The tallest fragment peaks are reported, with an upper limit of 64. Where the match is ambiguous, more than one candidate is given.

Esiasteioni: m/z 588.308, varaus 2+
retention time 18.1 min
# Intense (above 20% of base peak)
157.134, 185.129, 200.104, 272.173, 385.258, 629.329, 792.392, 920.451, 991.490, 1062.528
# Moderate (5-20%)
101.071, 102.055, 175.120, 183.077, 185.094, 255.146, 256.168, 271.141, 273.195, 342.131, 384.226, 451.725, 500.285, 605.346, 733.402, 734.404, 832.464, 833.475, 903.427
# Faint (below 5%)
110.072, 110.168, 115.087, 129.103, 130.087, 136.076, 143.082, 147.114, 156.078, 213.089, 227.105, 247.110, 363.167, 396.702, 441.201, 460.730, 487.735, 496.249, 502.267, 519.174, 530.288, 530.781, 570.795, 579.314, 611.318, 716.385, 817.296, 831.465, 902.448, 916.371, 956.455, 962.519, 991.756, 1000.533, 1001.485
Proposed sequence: LAAQYEDIPR (confidence 99%)
Matched intensity: 79%
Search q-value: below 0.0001
Protein match: Leucine--tRNA ligase (leuS, A0A8S0VVF4)
Residues: 640-649
Measured neutral mass: 1174.601 Da
Interpreted peaks: 101.071 -> Imm-Q, 102.055 -> Imm-E, 115.087 -> AA-28 internal, 136.076 -> Imm-Y, 143.082 -> AA internal, 157.134 -> a2, 175.120 -> y1, 185.129 -> b2, 200.104 -> AQ internal, 255.146 -> y2-17, 256.168 -> b3, 271.141 -> AAQ internal, 272.173 -> y2, 363.167 -> AQY internal, 384.226 -> b4, 385.258 -> y3, 396.702 -> y6^2+, 451.725 -> y7-18^2+, 460.730 -> y7^2+, 487.735 -> y8-17^2+, 496.249 -> y8^2+, 500.285 -> y4, 611.318 -> y5-18, 629.329 -> y5, 792.392 -> y6, 902.448 -> y7-18, 903.427 -> y7-17, 920.451 -> y7, 991.490 -> y8, 1062.528 -> y9

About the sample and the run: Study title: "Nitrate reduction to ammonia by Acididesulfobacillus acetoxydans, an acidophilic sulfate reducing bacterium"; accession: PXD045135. Taxon: Acididesulfobacillus acetoxydans. Sample details: strain: DSM 29876; material: cells; medium: anoxic basal medium with glycerol and yeast extract; time: mid-exponential phase; treatment: nitrate as electron acceptor (20 mM nitrate). Digestion protease: trypsin. Mass spectrometer: Orbitrap Exploris 480. Fragmentation method: HCD.